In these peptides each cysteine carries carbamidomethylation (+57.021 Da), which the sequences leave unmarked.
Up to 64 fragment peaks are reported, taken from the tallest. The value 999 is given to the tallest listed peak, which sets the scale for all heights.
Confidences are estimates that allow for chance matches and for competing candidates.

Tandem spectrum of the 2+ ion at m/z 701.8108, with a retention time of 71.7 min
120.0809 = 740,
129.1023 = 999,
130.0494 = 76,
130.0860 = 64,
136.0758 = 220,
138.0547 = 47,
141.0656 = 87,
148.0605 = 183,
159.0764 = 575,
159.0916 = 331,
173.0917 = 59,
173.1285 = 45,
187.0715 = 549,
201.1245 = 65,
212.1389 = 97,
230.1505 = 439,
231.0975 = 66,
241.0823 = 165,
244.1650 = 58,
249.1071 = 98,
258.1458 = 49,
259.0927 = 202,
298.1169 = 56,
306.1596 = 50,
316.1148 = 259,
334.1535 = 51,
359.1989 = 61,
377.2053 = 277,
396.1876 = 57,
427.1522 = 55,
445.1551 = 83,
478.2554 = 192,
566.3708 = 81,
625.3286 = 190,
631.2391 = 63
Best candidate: DAEEWFFTKTE - very strong
Elemental formula: C65H87N13O22
Error: -1.3 ppm
Explained intensity: 72%
Termini: one end was not made by the enzyme
Peak assignments: 120.0809 = immonium F | 130.0494 = y1-H2O | 148.0605 = y1 | 159.0764 = a2 | 159.0916 = immonium W | 187.0715 = b2 | 212.1389 = int TK-H2O | 230.1505 = int TK | 231.0975 = y2-H2O | 241.0823 = int EE-H2O | 249.1071 = y2 | 259.0927 = int EE | 306.1596 = int WF-CO | 316.1148 = b3 | 334.1535 = int WF | 359.1989 = y3-H2O | 377.2053 = y3 | 427.1522 = b4-H2O | 445.1551 = b4 | 478.2554 = y4 | 625.3286 = y5 | 631.2391 = b5

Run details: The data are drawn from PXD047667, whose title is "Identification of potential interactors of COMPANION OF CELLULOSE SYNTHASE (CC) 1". The sample was sourced from Arabidopsis thaliana. Conditions of this sample: material: seedlings; time: 10 days growth; medium: liquid half-strength Murashige and Skoog with 1% sucrose; extract: microsomal fraction, anti-GFP immunoprecipitation. enzyme=trypsin. Spectra were recorded on Q Exactive HF using HCD fragmentation.